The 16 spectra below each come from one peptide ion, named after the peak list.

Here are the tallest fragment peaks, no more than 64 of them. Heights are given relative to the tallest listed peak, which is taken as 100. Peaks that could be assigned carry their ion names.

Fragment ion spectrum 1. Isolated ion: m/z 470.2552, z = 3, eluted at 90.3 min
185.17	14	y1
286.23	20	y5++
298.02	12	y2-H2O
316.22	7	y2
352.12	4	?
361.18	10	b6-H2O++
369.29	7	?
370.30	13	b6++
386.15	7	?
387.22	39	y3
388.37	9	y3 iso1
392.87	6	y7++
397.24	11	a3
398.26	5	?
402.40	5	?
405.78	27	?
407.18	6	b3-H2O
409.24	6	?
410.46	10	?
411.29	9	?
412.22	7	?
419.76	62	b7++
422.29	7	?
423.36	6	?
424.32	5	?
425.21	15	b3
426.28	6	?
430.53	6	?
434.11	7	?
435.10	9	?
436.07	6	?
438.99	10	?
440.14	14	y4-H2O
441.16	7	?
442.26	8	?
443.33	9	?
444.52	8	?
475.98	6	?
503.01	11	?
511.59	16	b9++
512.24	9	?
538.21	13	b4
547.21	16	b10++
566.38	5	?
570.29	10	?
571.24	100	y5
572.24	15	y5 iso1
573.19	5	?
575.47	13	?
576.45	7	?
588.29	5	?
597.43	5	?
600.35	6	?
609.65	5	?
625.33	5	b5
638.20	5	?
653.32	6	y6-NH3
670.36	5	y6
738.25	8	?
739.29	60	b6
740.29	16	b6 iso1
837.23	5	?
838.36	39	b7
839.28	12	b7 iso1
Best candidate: R[Label:13C(6)15N(4)]EELSNVLAAMR[Label:13C(6)15N(4)]
Probability: 99%
Modified residues: a heavy SILAC label on R1 and a heavy SILAC label on R12 | Calculated monoisotopic mass: 1407.7407 Da | Error: +2.2 ppm | From protein: Large ribosomal subunit protein eL36 (RPL36, Q9Y3U8) | Residues: 87-98 | Measured neutral mass: 1407.744 Da

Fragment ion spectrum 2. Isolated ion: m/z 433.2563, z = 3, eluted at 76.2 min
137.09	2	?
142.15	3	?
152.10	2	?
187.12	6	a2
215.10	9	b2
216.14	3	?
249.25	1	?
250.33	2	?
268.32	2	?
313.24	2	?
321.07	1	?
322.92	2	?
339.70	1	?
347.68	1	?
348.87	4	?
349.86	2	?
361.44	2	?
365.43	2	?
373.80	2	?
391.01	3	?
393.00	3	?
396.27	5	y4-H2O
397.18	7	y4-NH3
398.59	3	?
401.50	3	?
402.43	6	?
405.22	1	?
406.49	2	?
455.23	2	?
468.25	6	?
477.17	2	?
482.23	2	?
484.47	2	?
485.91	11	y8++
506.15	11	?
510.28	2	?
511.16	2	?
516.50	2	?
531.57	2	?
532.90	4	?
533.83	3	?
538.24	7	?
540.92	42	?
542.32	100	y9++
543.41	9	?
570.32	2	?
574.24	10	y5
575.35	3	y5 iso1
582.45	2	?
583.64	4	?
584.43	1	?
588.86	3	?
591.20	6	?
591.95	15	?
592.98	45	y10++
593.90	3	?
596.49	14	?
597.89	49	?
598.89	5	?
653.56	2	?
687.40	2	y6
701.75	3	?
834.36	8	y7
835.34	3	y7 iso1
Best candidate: LTLK[Label:13C(6)15N(2)]FIC[Carbamidomethyl]TTGK[Label:13C(6)15N(2)]
Probability: 99%
Modified residues: a heavy SILAC label on K4, carbamidomethylation on C7 and a heavy SILAC label on K11 | Calculated monoisotopic mass: 1296.7446 Da | Error: +1.9 ppm | From protein: Green fluorescent protein (GFP, P42212) | Residues: 42-52 | Measured neutral mass: 1296.747 Da

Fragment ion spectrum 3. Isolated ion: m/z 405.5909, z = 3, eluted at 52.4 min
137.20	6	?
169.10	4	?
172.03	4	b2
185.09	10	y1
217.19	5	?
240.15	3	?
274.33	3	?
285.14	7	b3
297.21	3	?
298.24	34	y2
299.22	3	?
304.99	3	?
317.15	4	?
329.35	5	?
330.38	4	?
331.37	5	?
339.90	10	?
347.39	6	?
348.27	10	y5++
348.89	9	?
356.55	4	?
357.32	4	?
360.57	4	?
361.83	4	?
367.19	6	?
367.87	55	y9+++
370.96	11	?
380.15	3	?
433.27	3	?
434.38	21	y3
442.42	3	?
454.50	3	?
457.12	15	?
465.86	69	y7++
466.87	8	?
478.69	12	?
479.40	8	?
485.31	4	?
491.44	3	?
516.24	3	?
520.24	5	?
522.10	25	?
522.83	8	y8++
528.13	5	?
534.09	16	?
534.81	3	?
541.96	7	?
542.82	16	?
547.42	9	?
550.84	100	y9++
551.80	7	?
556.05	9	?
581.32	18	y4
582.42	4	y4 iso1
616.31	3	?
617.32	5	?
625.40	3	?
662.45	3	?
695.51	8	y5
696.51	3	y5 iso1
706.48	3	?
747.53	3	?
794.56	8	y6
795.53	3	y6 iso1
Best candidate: NGIK[Label:13C(6)15N(2)]VNFK[Label:13C(6)15N(2)]IR[Label:13C(6)15N(4)]
Probability: 99%
Modified residues: a heavy SILAC label on K4, a heavy SILAC label on K8 and a heavy SILAC label on R10 | Calculated monoisotopic mass: 1213.7505 Da | Error: +0.3 ppm | From protein: Green fluorescent protein (GFP, P42212) | Residues: 159-168 | Measured neutral mass: 1213.751 Da

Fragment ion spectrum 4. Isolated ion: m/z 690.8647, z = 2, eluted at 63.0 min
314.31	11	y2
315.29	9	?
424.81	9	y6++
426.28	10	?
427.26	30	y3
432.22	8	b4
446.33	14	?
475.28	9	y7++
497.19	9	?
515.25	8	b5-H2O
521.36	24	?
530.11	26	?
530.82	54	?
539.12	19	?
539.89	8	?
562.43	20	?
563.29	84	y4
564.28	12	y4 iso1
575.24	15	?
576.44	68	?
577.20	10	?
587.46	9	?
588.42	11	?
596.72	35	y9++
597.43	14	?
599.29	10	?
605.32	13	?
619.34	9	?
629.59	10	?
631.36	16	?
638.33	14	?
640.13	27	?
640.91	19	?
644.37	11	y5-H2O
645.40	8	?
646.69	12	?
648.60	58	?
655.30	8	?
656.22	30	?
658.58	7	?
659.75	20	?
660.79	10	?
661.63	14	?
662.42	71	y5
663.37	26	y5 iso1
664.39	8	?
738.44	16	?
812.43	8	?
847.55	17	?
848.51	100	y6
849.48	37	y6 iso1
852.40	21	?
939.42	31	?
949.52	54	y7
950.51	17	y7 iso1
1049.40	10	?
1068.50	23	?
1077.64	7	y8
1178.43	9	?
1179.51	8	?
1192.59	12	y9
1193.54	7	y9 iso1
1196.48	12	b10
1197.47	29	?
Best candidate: TSDQTWVK[Label:13C(6)15N(2)]LER[Label:13C(6)15N(4)]
Probability: 99%
Modified residues: a heavy SILAC label on K8 and a heavy SILAC label on R11 | Calculated monoisotopic mass: 1379.7164 Da | Error: -1.1 ppm | From protein: Cytoplasmic dynein 1 heavy chain 1 (DYNC1H1, Q14204) | Residues: 2695-2705 | Measured neutral mass: 1379.715 Da

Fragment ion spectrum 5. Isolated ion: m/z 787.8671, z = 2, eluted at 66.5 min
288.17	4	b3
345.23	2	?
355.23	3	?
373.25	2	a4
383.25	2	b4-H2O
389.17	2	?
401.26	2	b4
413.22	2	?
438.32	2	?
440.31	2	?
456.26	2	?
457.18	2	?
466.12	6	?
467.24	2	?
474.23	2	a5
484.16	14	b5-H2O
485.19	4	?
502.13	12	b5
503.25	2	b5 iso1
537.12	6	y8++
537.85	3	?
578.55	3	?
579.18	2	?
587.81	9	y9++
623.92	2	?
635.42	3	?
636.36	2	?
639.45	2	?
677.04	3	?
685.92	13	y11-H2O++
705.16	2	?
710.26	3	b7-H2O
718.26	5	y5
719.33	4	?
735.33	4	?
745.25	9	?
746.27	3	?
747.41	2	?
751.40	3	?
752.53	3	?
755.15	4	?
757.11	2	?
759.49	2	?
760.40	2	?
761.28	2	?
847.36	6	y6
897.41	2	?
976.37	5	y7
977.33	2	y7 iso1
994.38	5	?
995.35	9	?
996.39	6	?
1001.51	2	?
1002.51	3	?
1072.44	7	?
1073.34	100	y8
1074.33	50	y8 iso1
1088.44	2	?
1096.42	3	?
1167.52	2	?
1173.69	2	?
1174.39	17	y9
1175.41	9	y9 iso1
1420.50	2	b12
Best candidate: ADTLTPEEC[Carbamidomethyl]QQFK[Label:13C(6)15N(2)]
Probability: 99%
Modified residues: carbamidomethylation on C9 and a heavy SILAC label on K13 | Calculated monoisotopic mass: 1573.7174 Da | Error: +1.4 ppm | From protein: Septin-7 (SEPTIN7, Q16181) | Residues: 196-208 | Measured neutral mass: 1573.720 Da

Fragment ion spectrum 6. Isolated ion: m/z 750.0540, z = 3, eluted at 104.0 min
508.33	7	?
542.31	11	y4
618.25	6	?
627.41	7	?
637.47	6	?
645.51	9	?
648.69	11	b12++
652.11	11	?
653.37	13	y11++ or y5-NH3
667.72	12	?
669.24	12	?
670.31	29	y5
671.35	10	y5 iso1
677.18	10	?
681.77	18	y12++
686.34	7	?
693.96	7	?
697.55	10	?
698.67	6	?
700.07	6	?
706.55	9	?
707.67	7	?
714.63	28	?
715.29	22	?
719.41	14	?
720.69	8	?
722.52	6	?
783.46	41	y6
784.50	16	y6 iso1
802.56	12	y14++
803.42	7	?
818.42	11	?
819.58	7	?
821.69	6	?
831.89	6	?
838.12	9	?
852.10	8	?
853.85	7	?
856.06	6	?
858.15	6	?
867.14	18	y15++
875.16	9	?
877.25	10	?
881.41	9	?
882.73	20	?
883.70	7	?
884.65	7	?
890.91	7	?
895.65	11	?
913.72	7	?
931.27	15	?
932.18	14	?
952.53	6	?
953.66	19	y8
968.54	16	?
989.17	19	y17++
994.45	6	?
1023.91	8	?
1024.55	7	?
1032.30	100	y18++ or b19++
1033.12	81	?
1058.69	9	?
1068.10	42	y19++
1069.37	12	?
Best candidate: IASDEEIQGTK[Label:13C(6)15N(2)]DAVIQDLER[Label:13C(6)15N(4)]
Probability: 99%
Modified residues: a heavy SILAC label on K11 and a heavy SILAC label on R20 | Calculated monoisotopic mass: 2247.1349 Da | Error: +2.3 ppm | From protein: Palladin (PALLD, Q8WX93) | Residues: 891-910 | Measured neutral mass: 2247.140 Da

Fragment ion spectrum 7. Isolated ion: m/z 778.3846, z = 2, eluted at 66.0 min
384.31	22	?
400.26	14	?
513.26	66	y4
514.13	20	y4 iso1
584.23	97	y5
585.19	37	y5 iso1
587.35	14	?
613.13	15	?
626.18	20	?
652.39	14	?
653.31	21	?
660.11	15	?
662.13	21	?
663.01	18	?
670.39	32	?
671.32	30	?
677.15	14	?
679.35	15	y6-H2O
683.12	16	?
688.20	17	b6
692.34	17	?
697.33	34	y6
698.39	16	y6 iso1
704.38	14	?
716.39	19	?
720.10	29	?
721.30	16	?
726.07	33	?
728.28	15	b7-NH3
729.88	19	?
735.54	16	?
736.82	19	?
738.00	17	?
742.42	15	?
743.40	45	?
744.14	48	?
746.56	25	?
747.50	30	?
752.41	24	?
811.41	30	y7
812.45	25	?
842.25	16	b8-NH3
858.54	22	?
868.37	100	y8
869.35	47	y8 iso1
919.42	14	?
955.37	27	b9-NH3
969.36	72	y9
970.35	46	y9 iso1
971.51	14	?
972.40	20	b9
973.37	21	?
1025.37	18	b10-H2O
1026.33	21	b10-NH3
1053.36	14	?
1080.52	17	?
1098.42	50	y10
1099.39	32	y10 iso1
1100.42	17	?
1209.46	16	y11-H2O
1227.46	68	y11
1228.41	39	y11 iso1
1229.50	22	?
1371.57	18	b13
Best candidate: NTIEETGNLAEQAR[Label:13C(6)15N(4)]
Probability: 99%
Modified residues: a heavy SILAC label on R14 | Calculated monoisotopic mass: 1554.7513 Da | Error: +2.1 ppm | From protein: Laminin subunit gamma-1 (LAMC1, P11047) | Residues: 1122-1135 | Measured neutral mass: 1554.755 Da

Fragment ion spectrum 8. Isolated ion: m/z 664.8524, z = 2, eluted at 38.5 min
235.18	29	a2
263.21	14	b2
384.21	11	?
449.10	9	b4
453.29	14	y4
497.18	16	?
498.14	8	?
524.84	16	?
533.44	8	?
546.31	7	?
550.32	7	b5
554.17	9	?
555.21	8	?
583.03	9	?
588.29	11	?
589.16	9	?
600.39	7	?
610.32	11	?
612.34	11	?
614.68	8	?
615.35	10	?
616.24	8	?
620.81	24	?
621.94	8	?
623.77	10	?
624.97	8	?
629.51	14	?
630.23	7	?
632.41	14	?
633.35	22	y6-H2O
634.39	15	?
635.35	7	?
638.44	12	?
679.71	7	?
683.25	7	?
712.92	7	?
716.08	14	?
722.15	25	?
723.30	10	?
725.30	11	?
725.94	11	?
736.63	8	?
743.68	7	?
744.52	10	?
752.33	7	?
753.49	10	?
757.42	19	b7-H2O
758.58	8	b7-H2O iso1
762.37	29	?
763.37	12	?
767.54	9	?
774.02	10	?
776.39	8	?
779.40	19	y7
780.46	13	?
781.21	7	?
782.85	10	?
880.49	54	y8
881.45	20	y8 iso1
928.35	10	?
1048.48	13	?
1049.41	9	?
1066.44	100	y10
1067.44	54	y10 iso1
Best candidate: YVGETQPTGQIK[Label:13C(6)15N(2)]
Probability: 99%
Modified residues: a heavy SILAC label on K12 | Calculated monoisotopic mass: 1327.6863 Da | Error: +2.9 ppm | From protein: Deoxynucleoside triphosphate triphosphohydrolase SAMHD1 (SAMHD1, Q9Y3Z3) | Residues: 456-467 | Measured neutral mass: 1327.690 Da

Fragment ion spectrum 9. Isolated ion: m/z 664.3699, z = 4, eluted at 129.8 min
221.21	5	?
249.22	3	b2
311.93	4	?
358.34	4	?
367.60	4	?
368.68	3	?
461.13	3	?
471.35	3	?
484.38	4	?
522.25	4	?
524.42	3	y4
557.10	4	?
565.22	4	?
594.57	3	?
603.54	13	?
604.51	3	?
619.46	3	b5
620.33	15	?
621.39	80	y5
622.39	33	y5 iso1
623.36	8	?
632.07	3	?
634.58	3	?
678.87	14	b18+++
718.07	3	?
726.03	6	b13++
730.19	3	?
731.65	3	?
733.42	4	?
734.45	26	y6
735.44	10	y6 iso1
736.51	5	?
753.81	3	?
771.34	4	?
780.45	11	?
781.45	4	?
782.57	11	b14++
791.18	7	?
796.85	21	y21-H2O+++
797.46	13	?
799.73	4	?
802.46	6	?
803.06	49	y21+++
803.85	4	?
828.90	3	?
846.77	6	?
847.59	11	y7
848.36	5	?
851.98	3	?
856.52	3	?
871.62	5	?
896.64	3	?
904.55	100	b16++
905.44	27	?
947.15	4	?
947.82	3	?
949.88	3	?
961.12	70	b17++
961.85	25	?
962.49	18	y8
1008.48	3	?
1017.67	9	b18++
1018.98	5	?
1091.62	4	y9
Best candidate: TFEQLHSTIGHQALEDILPFLLK[Label:2H(4)]
Probability: 99%
Modified residues: a SILAC label on K23 | Calculated monoisotopic mass: 2653.4417 Da | Error: +3.3 ppm | From protein: Stalled ribosome sensor GCN1 (GCN1, Q92616) | Residues: 2028-2050 | Measured neutral mass: 2653.450 Da

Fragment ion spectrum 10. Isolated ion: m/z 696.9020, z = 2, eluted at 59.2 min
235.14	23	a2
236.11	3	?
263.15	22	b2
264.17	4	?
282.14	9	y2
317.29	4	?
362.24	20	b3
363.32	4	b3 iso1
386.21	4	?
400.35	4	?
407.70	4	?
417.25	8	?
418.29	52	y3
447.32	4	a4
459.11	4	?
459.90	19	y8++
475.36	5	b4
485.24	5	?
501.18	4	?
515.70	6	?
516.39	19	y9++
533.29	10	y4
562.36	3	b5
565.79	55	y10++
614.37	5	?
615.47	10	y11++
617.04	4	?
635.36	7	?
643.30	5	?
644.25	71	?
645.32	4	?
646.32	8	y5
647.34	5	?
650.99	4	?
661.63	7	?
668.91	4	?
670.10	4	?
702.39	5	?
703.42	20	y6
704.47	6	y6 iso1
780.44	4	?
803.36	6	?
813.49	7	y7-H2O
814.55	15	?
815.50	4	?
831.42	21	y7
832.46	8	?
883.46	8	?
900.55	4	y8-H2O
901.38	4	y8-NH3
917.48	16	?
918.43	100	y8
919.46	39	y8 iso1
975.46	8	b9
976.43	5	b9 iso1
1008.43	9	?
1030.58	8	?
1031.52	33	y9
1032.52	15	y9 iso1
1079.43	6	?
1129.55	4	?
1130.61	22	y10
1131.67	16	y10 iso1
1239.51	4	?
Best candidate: YVVISQGLDK[Label:13C(6)15N(2)]PR[Label:13C(6)15N(4)]
Probability: 99%
Modified residues: a heavy SILAC label on K10 and a heavy SILAC label on R12 | Calculated monoisotopic mass: 1391.7892 Da | Error: +0.2 ppm | From protein: Prolow-density lipoprotein receptor-related protein 1 (LRP1, Q07954) | Residues: 2000-2011 | Measured neutral mass: 1391.789 Da

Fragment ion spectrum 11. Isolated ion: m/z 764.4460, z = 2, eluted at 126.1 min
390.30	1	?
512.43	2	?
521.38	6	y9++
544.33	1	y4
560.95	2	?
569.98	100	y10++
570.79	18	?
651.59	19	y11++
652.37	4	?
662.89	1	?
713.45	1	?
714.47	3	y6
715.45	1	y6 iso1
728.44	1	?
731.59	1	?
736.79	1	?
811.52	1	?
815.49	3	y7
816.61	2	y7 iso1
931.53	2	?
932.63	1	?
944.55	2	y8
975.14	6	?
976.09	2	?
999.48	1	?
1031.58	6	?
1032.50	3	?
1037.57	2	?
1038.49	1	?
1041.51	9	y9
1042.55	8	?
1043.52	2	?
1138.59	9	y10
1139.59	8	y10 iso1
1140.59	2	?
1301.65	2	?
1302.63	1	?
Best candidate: LLYPPETGLFLVR[Label:13C(6)15N(4)]
Probability: 99%
Modified residues: a heavy SILAC label on R13 | Calculated monoisotopic mass: 1526.8736 Da | Error: +2.5 ppm | From protein: Tyrosine-protein kinase CSK (CSK, P41240) | Residues: 95-107 | Measured neutral mass: 1526.877 Da

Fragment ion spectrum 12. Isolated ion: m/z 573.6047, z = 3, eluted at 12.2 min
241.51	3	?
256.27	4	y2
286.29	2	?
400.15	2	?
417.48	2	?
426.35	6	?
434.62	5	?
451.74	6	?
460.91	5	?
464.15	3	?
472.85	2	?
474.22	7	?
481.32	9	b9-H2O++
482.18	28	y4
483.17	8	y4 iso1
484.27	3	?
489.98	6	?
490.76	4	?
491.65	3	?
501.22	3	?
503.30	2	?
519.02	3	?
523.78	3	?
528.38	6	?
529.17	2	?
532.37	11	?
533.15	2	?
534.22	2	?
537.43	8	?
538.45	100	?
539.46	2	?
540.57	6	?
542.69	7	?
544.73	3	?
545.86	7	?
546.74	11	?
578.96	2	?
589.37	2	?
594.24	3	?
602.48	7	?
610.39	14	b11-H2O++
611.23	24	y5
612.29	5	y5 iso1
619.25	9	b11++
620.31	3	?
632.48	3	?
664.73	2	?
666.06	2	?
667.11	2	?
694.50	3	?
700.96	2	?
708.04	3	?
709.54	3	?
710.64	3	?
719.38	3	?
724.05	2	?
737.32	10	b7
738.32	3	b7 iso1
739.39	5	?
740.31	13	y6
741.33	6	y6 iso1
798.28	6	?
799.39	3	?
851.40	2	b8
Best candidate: TPK[Label:13C(6)15N(2)]DESANQEEPEAR[Label:13C(6)15N(4)]
Probability: 99%
Modified residues: a heavy SILAC label on K3 and a heavy SILAC label on R15 | Calculated monoisotopic mass: 1717.7874 Da | Error: +2.8 ppm | From protein: Vasodilator-stimulated phosphoprotein (VASP, P50552) | Residues: 284-298 | Measured neutral mass: 1717.792 Da

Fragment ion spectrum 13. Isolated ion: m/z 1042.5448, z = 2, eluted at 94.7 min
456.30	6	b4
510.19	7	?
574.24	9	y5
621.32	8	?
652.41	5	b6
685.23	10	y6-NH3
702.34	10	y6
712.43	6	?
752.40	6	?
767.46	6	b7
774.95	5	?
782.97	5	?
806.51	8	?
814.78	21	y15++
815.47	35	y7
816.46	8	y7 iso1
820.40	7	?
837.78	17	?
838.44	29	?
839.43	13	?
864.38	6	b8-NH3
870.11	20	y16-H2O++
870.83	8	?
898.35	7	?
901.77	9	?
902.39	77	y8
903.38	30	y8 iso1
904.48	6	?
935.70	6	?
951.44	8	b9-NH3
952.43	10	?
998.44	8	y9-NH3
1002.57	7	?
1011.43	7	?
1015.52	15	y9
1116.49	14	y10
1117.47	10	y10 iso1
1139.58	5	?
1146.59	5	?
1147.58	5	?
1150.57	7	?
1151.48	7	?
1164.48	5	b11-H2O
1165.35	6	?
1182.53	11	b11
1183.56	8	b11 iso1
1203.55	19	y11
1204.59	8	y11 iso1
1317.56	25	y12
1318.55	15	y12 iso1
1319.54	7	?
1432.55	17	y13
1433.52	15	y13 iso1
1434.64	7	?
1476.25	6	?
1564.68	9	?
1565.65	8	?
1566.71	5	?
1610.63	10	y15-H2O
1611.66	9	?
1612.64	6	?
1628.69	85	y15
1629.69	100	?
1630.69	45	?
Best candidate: LTLQPVDNSTISLQM[Oxidation]GTNK[Label:13C(6)15N(2)]
Probability: 99%
Modified residues: oxidation on M15 and a heavy SILAC label on K19 | Calculated monoisotopic mass: 2083.0711 Da | Error: +1.9 ppm | From protein: Calponin-3 (CNN3, Q15417) | Residues: 233-251 | Measured neutral mass: 2083.075 Da

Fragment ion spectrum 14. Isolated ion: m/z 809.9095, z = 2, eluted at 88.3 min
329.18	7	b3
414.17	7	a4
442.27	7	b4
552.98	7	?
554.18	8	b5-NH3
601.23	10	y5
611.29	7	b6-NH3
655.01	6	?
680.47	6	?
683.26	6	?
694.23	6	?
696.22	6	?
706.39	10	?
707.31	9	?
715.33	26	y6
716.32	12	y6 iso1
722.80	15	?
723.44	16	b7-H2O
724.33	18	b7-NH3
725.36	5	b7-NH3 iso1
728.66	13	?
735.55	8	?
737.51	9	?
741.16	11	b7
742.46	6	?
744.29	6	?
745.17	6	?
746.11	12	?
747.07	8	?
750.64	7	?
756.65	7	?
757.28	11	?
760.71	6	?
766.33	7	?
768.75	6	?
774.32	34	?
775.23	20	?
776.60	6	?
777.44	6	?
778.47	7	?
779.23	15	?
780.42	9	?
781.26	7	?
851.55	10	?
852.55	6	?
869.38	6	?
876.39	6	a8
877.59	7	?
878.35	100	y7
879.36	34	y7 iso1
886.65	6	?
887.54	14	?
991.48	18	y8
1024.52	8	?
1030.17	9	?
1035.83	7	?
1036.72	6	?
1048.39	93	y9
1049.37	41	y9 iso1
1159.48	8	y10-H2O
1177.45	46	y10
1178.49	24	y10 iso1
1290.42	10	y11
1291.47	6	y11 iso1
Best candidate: LTNLEGIYNSETEK[Label:13C(6)15N(2)]
Probability: 99%
Modified residues: a heavy SILAC label on K14 | Calculated monoisotopic mass: 1617.7977 Da | Error: +4.1 ppm | From protein: Unconventional myosin-Va (MYO5A, Q9Y4I1) | Residues: 950-963 | Measured neutral mass: 1617.804 Da

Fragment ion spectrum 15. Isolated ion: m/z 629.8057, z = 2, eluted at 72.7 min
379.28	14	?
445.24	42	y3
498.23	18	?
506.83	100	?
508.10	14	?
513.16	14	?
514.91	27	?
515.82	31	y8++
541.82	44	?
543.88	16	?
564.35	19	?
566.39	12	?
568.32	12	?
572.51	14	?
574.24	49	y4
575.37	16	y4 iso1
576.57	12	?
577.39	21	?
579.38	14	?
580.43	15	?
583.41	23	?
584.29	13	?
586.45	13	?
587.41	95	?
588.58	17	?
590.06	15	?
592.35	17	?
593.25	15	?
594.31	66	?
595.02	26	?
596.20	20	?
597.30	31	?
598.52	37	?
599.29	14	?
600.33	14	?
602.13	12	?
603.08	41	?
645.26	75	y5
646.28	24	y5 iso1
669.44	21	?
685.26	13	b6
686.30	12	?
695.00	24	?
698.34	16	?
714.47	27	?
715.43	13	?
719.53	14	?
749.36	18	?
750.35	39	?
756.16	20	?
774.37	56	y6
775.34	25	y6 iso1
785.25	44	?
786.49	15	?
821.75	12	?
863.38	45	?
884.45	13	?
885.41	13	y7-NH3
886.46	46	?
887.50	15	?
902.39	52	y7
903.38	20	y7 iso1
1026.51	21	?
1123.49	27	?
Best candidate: DLQQEAETYR[Label:13C(6)]
Probability: 99%
Modified residues: a heavy SILAC label on R10 | Calculated monoisotopic mass: 1257.5933 Da | Error: +2.8 ppm | From protein: Golgin subfamily A member 4 (GOLGA4, Q13439) | Residues: 557-566 | Measured neutral mass: 1257.597 Da

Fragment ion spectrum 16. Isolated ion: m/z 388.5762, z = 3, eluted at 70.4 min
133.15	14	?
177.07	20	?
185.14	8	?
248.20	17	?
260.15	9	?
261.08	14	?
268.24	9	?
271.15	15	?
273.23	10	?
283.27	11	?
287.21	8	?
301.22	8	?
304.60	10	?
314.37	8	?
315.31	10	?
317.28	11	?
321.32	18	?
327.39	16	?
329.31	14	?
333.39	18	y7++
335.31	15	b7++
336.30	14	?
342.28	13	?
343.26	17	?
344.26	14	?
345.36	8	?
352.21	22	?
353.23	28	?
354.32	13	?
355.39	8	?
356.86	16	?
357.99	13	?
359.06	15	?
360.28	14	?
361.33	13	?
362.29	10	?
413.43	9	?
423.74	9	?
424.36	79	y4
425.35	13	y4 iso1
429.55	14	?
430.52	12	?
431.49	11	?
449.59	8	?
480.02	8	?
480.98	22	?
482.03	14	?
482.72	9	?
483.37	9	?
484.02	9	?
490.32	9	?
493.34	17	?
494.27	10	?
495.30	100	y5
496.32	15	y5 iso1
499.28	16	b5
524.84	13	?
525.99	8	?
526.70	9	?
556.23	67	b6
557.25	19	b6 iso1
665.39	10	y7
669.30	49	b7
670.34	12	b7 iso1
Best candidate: K[Label:13C(6)15N(2)]GAAYGLAGLVK[Label:13C(6)15N(2)]
Probability: 98%
Modified residues: a heavy SILAC label on K1 and a heavy SILAC label on K12 | Calculated monoisotopic mass: 1162.7045 Da | Error: +2.0 ppm | From protein: Stalled ribosome sensor GCN1 (GCN1, Q92616) | Residues: 1395-1406 | Measured neutral mass: 1162.707 Da

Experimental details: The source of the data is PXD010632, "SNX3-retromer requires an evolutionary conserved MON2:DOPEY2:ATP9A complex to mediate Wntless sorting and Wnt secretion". Sampled organism(s): Homo sapiens. Recorded for this sample: strain: RPE-1; material: cell lysate; extract: GFP nanotrap immunoprecipitation; silac channels: GFP (light), GFP-SNX3 (medium), GFP-SNX12 (heavy). Proteins were proteolysed with trypsin. Acquisition details: instrument LTQ Orbitrap Velos, fragmentation CID. Expect fragment mass errors of up to 0.5 m/z.